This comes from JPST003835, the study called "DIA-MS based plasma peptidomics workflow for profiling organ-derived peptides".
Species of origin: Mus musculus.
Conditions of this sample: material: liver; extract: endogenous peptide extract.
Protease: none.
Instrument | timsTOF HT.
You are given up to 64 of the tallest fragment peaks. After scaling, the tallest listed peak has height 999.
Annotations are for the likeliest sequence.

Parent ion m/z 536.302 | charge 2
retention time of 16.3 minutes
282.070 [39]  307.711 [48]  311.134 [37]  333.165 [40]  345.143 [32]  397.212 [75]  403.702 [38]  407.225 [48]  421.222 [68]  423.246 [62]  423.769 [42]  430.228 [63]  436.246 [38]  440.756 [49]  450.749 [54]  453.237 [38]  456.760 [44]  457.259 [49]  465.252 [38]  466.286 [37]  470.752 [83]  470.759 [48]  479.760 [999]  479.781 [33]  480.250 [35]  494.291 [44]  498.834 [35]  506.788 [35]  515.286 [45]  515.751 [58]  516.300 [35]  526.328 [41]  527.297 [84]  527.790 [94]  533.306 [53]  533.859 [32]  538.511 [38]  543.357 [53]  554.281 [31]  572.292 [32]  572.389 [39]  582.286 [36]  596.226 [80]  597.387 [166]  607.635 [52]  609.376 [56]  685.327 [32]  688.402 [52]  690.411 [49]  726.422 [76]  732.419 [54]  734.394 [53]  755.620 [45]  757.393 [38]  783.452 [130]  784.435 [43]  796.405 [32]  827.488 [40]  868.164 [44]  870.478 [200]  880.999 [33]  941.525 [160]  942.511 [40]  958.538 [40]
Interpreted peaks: 307.711 y5++, 958.538 y9, 479.781 y9++, 685.327 b7, 421.222 b8++, 470.752 b9++, 597.387 y5-NH3, 726.422 y6-NH3, 783.452 y7-NH3, 870.478 y8-NH3, 941.525 y9-NH3, 311.134 b4-H2O, 527.297 precursor-H2O++, 527.790 precursor-NH3++, 345.143 int(ASGE)
What it could be: {"[+42.0106]-AASGEARRVL": "99%"}
Modifications: acetylation on the N-terminus
Calculated monoisotopic mass: 1070.5833 Da
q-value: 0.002
Protein match: Dihydropteridine reductase (Qdpr, Q8BVI4)
Protein's organism: Mus musculus
Precursor neutral mass: 1070.589 Da